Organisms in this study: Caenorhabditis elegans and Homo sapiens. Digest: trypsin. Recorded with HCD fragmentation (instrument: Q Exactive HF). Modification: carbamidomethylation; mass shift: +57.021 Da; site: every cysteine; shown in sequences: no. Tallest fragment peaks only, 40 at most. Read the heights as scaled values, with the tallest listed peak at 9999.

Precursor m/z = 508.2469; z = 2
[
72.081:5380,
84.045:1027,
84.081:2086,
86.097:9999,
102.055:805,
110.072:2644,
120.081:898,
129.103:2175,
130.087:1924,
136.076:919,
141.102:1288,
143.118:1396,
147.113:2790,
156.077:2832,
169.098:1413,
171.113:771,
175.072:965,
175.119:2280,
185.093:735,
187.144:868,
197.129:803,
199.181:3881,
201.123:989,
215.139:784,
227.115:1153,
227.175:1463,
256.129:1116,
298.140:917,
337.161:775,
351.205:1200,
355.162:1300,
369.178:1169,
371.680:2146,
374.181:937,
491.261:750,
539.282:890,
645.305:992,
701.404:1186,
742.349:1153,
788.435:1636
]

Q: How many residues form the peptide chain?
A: Its length is 10 residues.

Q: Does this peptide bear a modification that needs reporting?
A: Modifications to report: none.

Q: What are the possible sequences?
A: SSVPAEAFAH
Certainty: 99%
Not ruled out: none found

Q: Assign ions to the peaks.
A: y1 +H = 156.077 | y2 +A = 227.115 | y3 +F = 374.181 | y6 +AEA = 645.305 | y7 +P = 742.349 | y7(2+) = 371.680 | b2 +SS = 175.072 | b3-H2O = 256.129 | int. PAE = 298.140 | int. PAEA = 369.178 | imm. V = 72.081 | imm. E-H2O = 84.045 | imm. E = 102.055 | imm. H = 110.072 | imm. F = 120.081

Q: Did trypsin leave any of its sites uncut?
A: None were missed.

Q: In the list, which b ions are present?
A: b2.